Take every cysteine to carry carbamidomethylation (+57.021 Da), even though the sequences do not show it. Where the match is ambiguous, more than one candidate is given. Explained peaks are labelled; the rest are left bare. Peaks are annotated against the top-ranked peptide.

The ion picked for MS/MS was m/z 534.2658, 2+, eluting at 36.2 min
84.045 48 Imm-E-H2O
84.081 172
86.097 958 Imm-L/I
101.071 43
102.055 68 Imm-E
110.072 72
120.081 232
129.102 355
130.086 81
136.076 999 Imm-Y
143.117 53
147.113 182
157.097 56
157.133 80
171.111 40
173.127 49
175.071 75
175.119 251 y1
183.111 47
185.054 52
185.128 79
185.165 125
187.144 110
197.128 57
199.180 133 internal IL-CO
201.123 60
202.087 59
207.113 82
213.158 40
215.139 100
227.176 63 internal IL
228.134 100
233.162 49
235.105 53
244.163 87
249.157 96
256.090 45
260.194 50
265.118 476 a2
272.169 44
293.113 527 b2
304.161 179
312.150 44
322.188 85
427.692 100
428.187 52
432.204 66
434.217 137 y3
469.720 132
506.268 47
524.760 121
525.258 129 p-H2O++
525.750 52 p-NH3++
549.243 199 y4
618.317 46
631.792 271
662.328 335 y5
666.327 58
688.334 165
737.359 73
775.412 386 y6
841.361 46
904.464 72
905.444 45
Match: YEILDCVR [very strong]
PTMs: only the fixed ones; Precursor mass error: +5.0 ppm; Backbone bonds with an ion: 5 of 7; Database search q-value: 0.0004; Organism: Psylliodes chrysocephalus; Measured neutral mass: 1066.517 Da

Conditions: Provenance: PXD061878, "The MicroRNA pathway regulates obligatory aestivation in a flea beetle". The sample originates from Psylliodes chrysocephalus. The sample: material: whole body, adult females (pool of 4). The proteins were cleaved with trypsin. The fragmentation method was HCD, and the measurements were made on Q Exactive.